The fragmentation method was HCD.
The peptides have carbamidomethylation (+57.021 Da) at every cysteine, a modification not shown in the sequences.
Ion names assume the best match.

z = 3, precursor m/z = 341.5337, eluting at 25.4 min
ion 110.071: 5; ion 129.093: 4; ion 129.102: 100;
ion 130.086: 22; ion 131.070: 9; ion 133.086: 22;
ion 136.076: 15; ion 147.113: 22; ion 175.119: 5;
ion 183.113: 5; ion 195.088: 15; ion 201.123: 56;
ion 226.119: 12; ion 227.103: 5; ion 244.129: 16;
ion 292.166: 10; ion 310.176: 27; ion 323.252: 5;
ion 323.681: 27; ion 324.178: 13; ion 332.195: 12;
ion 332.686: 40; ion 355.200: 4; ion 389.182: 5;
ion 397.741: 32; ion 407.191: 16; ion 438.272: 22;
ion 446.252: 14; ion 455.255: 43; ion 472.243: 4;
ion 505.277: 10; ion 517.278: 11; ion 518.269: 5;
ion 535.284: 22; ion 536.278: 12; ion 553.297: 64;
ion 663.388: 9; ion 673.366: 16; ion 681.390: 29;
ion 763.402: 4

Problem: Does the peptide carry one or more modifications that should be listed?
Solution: None to report.

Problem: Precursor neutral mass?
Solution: 1021.579 Da, the result of (m/z minus 1.00728) times 3.

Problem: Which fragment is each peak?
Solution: 147.11 [y1] | 310.18 [y2] | 438.27 [y3] | 553.30 [y4] | 681.39 [y5] | 397.74 [y6^2] | 455.26 [y7^2] | 129.10 [y1-H2O] | 130.09 [y1-NH3] | 292.17 [y2-H2O] | 535.28 [y4-H2O] | 663.39 [y5-H2O] | 332.20 [y5-H2O^2] | 332.69 [y5-NH3^2] | 446.25 [y7-H2O^2] | 201.12 [a2] | 244.13 [int. KD] | 407.19 [int. DKY] | 136.08 [Y immonium]

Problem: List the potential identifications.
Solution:
#1 IDLKDKYK - very high, 99%